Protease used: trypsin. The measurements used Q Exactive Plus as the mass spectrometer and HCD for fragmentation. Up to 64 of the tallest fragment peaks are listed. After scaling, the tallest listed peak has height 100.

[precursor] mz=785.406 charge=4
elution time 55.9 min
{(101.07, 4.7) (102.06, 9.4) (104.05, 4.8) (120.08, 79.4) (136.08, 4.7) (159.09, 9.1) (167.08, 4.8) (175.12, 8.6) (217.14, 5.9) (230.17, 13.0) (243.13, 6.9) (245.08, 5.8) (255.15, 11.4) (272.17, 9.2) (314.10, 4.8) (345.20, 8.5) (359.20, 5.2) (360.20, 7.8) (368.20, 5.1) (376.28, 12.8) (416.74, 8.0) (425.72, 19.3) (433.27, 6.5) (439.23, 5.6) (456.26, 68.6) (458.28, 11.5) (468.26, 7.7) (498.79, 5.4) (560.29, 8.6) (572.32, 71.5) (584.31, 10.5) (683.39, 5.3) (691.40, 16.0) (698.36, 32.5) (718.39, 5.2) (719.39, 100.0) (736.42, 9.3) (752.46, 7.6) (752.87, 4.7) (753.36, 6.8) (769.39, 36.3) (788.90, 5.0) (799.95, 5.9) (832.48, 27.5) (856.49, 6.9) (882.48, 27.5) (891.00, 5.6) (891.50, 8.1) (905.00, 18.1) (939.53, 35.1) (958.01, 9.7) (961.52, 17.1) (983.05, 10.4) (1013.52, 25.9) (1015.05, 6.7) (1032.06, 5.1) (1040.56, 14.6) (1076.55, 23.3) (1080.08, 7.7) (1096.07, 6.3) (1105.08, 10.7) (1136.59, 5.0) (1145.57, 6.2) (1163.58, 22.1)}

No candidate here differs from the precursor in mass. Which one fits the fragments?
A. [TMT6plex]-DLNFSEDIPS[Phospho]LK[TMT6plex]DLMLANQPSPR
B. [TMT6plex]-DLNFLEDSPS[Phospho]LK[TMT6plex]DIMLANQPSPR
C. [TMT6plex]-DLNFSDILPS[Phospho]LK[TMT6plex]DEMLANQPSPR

Answer B: [TMT6plex]-DLNFLEDSPS[Phospho]LK[TMT6plex]DIMLANQPSPR. Count of matched b and y ions: 16 for A, 19 for B and 13 for C.

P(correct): 99%
Ion assignments: 719.39: b4, 120.08: imm F, 572.32: b3, 456.26: y4, 769.39: y7, 939.53: y15-H3PO4++, 698.36: y6, 882.48: y8, 832.48: b5, 1013.52: y9, 1076.55: b7, 1163.58: b8, 961.52: b6, 691.40: a4, 1040.56: y17-H3PO4++, 230.17: whole tag, 458.28: b2, 255.15: y2-NH3, 1105.08: y18-H3PO4++, 584.31: y5, 983.05: y16-H3PO4++, 958.01: b13-H3PO4++, 102.06: imm E, 272.17: y2, 175.12: y1, 345.20: b1, 891.50: y14-H3PO4++ isotope, 1080.08: b15-H3PO4++, 856.49: y13++, 243.13: int. LE, 1145.57: b8-H2O, 799.95: y12++, 245.08: int. ED, 439.23: y4-NH3, 891.00: y14-H3PO4++, 359.20: y3, 104.05: imm M, 101.07: imm Q